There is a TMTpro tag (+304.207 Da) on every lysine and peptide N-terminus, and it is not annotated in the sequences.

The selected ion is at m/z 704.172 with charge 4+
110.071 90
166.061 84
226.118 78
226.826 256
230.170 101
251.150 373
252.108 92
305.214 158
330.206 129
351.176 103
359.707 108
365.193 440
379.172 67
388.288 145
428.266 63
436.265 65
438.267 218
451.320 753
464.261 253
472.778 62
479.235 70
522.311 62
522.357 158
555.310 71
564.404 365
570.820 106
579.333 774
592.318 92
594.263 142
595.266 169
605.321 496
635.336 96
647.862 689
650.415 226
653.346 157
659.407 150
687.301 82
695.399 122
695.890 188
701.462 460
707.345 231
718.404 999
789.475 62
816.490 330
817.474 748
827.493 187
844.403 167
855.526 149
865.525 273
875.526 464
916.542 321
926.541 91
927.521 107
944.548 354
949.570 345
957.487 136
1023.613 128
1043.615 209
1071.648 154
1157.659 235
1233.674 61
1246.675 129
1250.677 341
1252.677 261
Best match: NGELVVPAPEKPVPQGAAK - 0.99
Modified residues: only the fixed ones | Molecular formula: C109[13C]21H216N26[15N]6O35 | Calculated mass: 2812.6632 Da | Bonds covered: 10 of 18 | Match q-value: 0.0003 | Residues whose order the peaks leave open: N1-E3, P7-A8, P9-K11, P12-V13, P14-Q15, G16-A17
Fragment annotation: 305.214 = cleaved tag, 438.267 = y6++, 451.320 = y1, 522.357 = y2, 605.321 = b3, 650.415 = y4, 659.407 = internal PEK, 718.404 = b4, 789.475 = a5, 817.474 = b5, 827.493 = internal PAPEK, 855.526 = internal PEKPV, 865.525 = y11++, 875.526 = y6, 916.542 = b6, 949.570 = y13++, 1071.648 = y8

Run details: Proteins were subjected to digestion with trypsin. Spectra from Orbitrap Fusion Lumos.